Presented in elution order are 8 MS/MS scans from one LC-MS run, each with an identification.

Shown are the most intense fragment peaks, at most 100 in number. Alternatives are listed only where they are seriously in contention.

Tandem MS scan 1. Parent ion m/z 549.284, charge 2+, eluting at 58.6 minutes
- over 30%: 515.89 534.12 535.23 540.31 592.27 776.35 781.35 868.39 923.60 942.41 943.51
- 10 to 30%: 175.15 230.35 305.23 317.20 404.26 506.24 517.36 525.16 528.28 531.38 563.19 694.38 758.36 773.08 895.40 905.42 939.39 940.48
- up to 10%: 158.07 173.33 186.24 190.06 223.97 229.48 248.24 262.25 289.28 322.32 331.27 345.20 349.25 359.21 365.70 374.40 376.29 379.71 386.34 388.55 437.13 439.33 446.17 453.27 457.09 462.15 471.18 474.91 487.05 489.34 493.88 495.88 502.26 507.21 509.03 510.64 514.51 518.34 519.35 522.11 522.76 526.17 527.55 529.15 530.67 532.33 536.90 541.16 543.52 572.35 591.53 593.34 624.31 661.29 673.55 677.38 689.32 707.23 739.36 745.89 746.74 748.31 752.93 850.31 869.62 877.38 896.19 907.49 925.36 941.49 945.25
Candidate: (+229.16)-SSMGPSFR
Chance of being right: 99%
Molecular formula: C44[13C]4H77N12[15N]O14S
Intensity explained: 43%
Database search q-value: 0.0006
Source protein: 60S ribosomal protein L10a (PAPYR_5675, A0ABQ8UKK6)
Stretches of unproven order: none
Peak assignments: 175.15 [y_1]; 322.32 [y_2]; 506.24 [y_4]; 563.19 [y_5]; 694.38 [y_6]; 781.35 [y_7]; 317.20 [b_1]; 404.26 [b_2]; 535.23 [b_3]; 592.27 [b_4]; 689.32 [b_5]; 776.35 [b_6]; 158.07 [y_1-17]; 305.23 [y_2-17]; 517.36 [b_3-18]; 758.36 [b_6-18]; 905.42 [b_7-18]; 289.28 [a_1]; 376.29 [a_2]; 895.40 [a_7]; 540.31 [parent-18^2]; 518.34 [b_3-18 13C]; 593.34 [b_4 13C]

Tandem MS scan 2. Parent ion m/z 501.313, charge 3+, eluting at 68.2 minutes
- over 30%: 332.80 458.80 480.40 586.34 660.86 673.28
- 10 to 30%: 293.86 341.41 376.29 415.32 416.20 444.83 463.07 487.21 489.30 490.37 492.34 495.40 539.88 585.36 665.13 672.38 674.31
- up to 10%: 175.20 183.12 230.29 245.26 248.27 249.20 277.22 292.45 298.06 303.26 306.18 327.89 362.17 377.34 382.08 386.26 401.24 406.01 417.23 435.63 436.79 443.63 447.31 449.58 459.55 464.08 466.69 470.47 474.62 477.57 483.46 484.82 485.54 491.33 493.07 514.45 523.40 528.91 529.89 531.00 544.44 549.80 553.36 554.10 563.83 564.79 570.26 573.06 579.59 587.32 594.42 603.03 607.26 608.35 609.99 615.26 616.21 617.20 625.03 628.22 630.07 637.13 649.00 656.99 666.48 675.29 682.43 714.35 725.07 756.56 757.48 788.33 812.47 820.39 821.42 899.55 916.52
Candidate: (+229.16)-RPGAAFSPIK(+229.16)
Chance of being right: 99%
Molecular formula: C64[13C]8H118N16[15N]2O16
Intensity explained: 29%
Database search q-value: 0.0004
Source protein: DNA mismatch repair protein Msh6 (PAPYR_8310, A0ABQ8UFL5)
Stretches of unproven order: P2-A5
Peak assignments: 376.29 [y_1]; 489.30 [y_2]; 586.34 [y_3]; 293.86 [y_3^2]; 673.28 [y_4]; 820.39 [y_5]; 386.26 [b_1]; 682.43 [b_5]; 415.32 [b_6^2]; 916.52 [b_7]; 458.80 [b_7^2]; 332.80 [b_5-18^2]; 495.40 [parent-18^3]; 377.34 [y_1 13C]; 587.32 [y_3 13C]

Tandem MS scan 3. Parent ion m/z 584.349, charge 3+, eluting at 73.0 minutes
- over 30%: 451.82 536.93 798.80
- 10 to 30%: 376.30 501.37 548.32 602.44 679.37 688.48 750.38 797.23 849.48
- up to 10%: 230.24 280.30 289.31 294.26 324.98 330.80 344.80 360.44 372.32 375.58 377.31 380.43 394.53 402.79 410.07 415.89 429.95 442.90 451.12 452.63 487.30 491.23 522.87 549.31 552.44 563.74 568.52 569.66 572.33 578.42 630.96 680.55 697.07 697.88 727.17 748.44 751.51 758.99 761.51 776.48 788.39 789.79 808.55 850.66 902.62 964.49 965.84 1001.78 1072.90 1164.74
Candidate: (+229.16)-K(+229.16)TVDVAMGDK(+229.16)
Chance of being right: 99%
Molecular formula: C68[13C]12H138N15[15N]3O22S
Intensity explained: 69%
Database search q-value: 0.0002
Source protein: Ribosomal protein L28 (PAPYR_7201, A0ABQ8UG46)
Stretches of unproven order: K1-T2
Peak assignments: 376.30 [y_1]; 491.23 [y_2]; 548.32 [y_3]; 679.37 [y_4]; 750.38 [y_5]; 849.48 [y_6]; 964.49 [y_7]; 688.48 [b_2]; 344.80 [b_2^2]; 394.53 [b_3^2]; 902.62 [b_4]; 451.82 [b_4^2]; 501.37 [b_5^2]; 536.93 [b_6^2]; 602.44 [b_7^2]; 630.96 [b_8^2]; 377.31 [y_1 13C]; 549.31 [y_3 13C]; 680.55 [y_4 13C]; 751.51 [y_5 13C]; 850.66 [y_6 13C]

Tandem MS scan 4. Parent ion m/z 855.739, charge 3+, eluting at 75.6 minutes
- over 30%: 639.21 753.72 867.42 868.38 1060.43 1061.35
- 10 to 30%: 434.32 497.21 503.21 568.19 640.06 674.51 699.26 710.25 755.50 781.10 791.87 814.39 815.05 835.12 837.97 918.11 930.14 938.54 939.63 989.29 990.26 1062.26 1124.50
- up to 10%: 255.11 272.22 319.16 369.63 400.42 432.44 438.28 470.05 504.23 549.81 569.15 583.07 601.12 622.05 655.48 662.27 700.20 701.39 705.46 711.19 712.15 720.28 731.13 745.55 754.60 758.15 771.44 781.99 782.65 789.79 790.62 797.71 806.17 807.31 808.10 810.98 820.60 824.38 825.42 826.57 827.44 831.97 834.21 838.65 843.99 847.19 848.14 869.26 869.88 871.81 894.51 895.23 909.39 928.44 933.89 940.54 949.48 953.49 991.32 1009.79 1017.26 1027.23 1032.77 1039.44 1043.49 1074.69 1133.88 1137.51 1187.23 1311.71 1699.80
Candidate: (+42.01)-M(+15.99)ESQQQQAAPAAEQAAPAPVAEQR
Chance of being right: 99%
Molecular formula: C105H169N33O40S
Intensity explained: 46%
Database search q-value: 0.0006
Source protein: proline--tRNA ligase (PAPYR_8004, A0ABQ8UBN1)
Stretches of unproven order: M1-E2, S3-Q5, P10-E13, Q14-A15, P17-A18, P19-V20, A21-R24
Peak assignments: 503.21 [y_4]; 699.26 [y_6]; 867.42 [y_8]; 434.32 [y_8^2]; 938.54 [y_9]; 470.05 [y_9^2]; 1137.51 [y_11]; 753.72 [y_15^2]; 824.38 [y_17^2]; 1124.50 [y_22^2]; 319.16 [b_2]; 662.27 [b_5]; 918.11 [b_7]; 989.29 [b_8]; 1060.43 [b_9]; 814.39 [b_15^2]; 933.89 [b_18^2]; 504.23 [y_4 13C]; 700.20 [y_6 13C]; 868.38 [y_8 13C]; 939.63 [y_9 13C]; 990.26 [b_8 13C]

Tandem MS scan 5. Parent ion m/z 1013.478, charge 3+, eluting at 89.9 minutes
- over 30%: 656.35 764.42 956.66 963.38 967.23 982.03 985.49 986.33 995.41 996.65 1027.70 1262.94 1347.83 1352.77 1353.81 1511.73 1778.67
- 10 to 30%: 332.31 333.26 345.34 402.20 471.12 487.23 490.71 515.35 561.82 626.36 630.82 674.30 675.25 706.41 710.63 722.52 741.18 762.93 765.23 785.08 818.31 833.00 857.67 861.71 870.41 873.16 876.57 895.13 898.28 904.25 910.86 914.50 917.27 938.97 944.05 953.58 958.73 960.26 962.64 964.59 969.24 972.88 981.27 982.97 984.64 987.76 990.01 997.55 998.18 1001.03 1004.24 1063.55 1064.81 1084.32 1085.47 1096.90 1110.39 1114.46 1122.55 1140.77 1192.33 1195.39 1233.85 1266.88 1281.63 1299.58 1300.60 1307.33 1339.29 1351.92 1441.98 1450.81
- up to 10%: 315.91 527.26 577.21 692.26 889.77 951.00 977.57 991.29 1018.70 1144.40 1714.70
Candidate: (+229.16)-DGLPEEDEGQPDFEEAAPARPPESAR
Chance of being right: 99%
Molecular formula: C126[13C]4H197N34[15N]O49
Intensity explained: 40%
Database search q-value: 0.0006
Source protein: PIK helical domain-containing protein (PAPYR_5085, A0ABQ8UNY0)
Stretches of unproven order: P4-E6, G9-Q10, P11-D12, F13-E14, A16-R20, P21-E23, S24-R26
Peak assignments: 333.26 [y_3]; 656.35 [y_6]; 1122.55 [y_11]; 626.36 [y_12^2]; 764.42 [y_14^2]; 963.38 [y_18^2]; 1027.70 [y_19^2]; 1085.47 [y_20^2]; 1262.94 [y_23^2]; 1347.83 [y_25^2]; 345.34 [b_1]; 402.20 [b_2]; 515.35 [b_3]; 985.49 [b_7]; 1114.46 [b_8]; 1299.58 [b_10]; 1511.73 [b_12]; 1192.33 [b_20^2]; 1353.81 [b_23^2]; 1281.63 [b_10-18]; 487.23 [a_3]; 870.41 [b_6 or y_16^2]; 986.33 [b_7 13C]; 1300.60 [b_10 13C]

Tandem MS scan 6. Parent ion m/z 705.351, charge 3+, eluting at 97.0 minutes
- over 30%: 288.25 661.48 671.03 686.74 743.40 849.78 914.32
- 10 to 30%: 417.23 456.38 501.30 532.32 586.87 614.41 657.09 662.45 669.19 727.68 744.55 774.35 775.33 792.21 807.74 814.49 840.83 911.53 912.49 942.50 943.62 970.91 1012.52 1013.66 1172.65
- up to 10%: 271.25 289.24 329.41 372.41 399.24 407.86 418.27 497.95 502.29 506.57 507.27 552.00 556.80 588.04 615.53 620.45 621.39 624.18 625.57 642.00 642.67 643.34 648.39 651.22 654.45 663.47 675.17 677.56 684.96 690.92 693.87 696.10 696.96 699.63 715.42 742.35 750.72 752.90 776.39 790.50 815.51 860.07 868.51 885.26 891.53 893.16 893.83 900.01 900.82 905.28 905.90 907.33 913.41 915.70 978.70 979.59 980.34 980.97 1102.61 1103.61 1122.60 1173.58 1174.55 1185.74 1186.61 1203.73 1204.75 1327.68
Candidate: (+229.16)-VGDLEAQC(+57.02)THLEDEIR
Chance of being right: 99%
Molecular formula: C85[13C]4H145N24[15N]O32S
Intensity explained: 72%
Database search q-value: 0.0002
Source protein: Pre-mRNA-splicing factor cef-1 (PAPYR_7033, A0ABQ8UDV5)
Stretches of unproven order: G2-D3
Peak assignments: 288.25 [y_2]; 417.23 [y_3]; 532.32 [y_4]; 661.48 [y_5]; 774.35 [y_6]; 911.53 [y_7]; 456.38 [y_7^2]; 1012.52 [y_8]; 1172.65 [y_9]; 586.87 [y_9^2]; 686.74 [y_11^2]; 807.74 [y_13^2]; 329.41 [b_1]; 501.30 [b_3]; 614.41 [b_4]; 743.40 [b_5]; 814.49 [b_6]; 942.50 [b_7]; 1102.61 [b_8]; 1203.73 [b_9]; 671.03 [b_10^2]; 727.68 [b_11^2]; 792.21 [b_12^2]; 849.78 [b_13^2]; 914.32 [b_14^2]; 970.91 [b_15^2]; 399.24 [y_3-18]; 643.34 [y_5-18]; 642.00 [y_10-18^2]; 1186.61 [b_9-17]; 715.42 [a_5]; 418.27 [y_3 13C]; 502.29 [b_3 13C]; 615.53 [b_4 13C]; 662.45 [y_5 13C]; 744.55 [b_5 13C]; 775.33 [y_6 13C]; 815.51 [b_6 13C]; 1103.61 [b_8 13C]; 1173.58 [y_9 13C]

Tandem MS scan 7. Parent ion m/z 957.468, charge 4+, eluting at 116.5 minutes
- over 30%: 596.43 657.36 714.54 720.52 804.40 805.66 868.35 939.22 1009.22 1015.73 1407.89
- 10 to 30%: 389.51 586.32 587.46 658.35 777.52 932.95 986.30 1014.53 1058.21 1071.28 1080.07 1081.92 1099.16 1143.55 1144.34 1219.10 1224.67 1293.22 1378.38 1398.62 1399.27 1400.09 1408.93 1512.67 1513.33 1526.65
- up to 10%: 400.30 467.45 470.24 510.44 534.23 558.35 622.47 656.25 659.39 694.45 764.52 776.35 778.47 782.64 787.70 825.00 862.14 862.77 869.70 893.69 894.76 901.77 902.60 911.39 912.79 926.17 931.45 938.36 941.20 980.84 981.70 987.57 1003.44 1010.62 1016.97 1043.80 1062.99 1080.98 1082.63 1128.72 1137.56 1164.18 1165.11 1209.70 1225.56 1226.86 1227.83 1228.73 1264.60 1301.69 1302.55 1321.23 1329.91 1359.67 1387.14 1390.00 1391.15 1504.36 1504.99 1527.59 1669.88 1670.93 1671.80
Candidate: (+229.16)-GLWAFPLPDEQADQEDEEERAPAPESRPVYR
Chance of being right: 99%
Molecular formula: C166[13C]4H253N44[15N]O56
Intensity explained: 29%
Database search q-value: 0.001
Source protein: Ribonuclease TUDOR 1 (PAPYR_394, A0ABQ8UVL2)
Stretches of unproven order: G1-L2, P6-L7, P8-E10, Q11-D13, E15-D16, A21-A23, P24-E25, S26-R27, P28-R31
Peak assignments: 534.23 [y_4]; 777.52 [y_6]; 389.51 [y_6^2]; 1003.44 [y_8]; 1398.62 [y_12]; 764.52 [y_13^2]; 893.69 [y_15^2]; 596.43 [y_15^3]; 1015.73 [y_17^2]; 825.00 [y_21^3]; 1512.67 [y_26^2]; 1143.55 [y_29^3]; 400.30 [b_2]; 586.32 [b_3]; 657.36 [b_4]; 804.40 [b_5]; 1014.53 [b_7]; 1669.88 [b_13]; 1293.22 [b_20^2]; 1224.67 [y_11-18]; 558.35 [a_3]; 587.46 [b_3 13C]; 658.35 [b_4 13C]; 778.47 [y_6 13C]

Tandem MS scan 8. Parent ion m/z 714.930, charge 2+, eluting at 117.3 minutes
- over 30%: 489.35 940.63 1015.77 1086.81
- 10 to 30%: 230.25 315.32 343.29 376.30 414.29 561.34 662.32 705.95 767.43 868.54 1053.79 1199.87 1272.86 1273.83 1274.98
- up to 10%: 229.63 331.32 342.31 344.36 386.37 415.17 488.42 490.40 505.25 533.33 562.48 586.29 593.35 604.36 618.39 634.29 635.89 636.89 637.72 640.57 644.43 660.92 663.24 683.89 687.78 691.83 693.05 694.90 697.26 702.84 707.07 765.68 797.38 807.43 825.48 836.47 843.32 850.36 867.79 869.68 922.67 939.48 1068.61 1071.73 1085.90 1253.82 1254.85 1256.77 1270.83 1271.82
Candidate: (+229.16)-IAFTYDLK(+229.16)
Chance of being right: 99%
Molecular formula: C63[13C]8H111N11[15N]2O17
Intensity explained: 72%
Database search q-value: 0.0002
Source protein: D-alanine--D-alanine ligase (PAPYR_10366, A0ABQ8U680)
Stretches of unproven order: none
Peak assignments: 376.30 [y_1]; 489.35 [y_2]; 604.36 [y_3]; 767.43 [y_4]; 868.54 [y_5]; 1015.77 [y_6]; 1086.81 [y_7]; 343.29 [b_1]; 414.29 [b_2]; 561.34 [b_3]; 662.32 [b_4]; 825.48 [b_5]; 940.63 [b_6]; 1053.79 [b_7]; 807.43 [b_5-18]; 315.32 [a_1]; 386.37 [a_2]; 533.33 [a_3]; 705.95 [parent-18^2]; 415.17 [b_2 13C]; 490.40 [y_2 13C]; 562.48 [b_3 13C]; 663.24 [b_4 13C]; 869.68 [y_5 13C]

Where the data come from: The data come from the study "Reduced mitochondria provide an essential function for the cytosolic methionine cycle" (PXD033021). The material is from Paratrimastix pyriformis. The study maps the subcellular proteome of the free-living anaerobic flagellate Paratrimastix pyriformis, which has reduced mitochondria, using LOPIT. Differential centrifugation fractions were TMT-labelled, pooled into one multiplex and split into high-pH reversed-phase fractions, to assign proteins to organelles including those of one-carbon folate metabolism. Sample conditions: material: cells; tmt channels: differential centrifugation subcellular fractions (LOPIT). Digestion enzyme: trypsin. Fragmentation by CID; spectra measured on Orbitrap Fusion. Fragment m/z values are accurate only to about 0.5.